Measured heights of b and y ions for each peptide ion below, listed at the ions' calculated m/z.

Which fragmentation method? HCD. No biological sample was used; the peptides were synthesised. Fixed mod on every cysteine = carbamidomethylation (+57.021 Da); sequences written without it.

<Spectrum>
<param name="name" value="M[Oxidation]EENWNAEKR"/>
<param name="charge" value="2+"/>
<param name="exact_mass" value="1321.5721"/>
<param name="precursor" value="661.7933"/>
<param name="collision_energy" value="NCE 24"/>
<mzs>175.119 277.085 303.214 406.128 432.257 459.233 503.294 520.171 523.754 588.276 617.337 706.250 803.416 820.293 891.330 917.459 1020.373 1046.501 1148.468 1175.544</mzs>
<intensities>51 82 94 60 30 12 43 33 57 17 82 34 69 9 12 100 29 79 8 12</intensities>
<ann>"y1" "b2" "y2" "b3" "y3" "y7^2+" "y4" "b4" "y8^2+" "y9^2+" "y5" "b5" "y6" "b6" "b7" "y7" "b8" "y8" "b9" "y9"</ann>
</Spectrum>

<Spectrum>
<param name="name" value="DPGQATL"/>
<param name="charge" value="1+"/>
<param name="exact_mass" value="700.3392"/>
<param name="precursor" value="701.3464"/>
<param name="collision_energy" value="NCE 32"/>
<mzs>213.087 233.150 270.108 304.187 398.167 432.245 469.204 570.252 586.320</mzs>
<intensities>34 7 22 3 100 3 91 36 7</intensities>
<ann>"b2" "y2" "b3" "y3" "b4" "y4" "b5" "b6" "y6"</ann>
</Spectrum>

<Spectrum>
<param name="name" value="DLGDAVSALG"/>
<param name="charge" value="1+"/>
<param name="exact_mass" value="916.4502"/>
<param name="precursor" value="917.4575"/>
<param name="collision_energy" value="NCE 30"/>
<mzs>189.123 229.118 260.160 286.140 347.193 401.167 446.261 472.204 571.272 658.304 729.341 842.425</mzs>
<intensities>9 22 2 44 2 44 3 100 40 12 23 7</intensities>
<ann>"y2" "b2" "y3" "b3" "y4" "b4" "y5" "b5" "b6" "b7" "b8" "b9"</ann>
</Spectrum>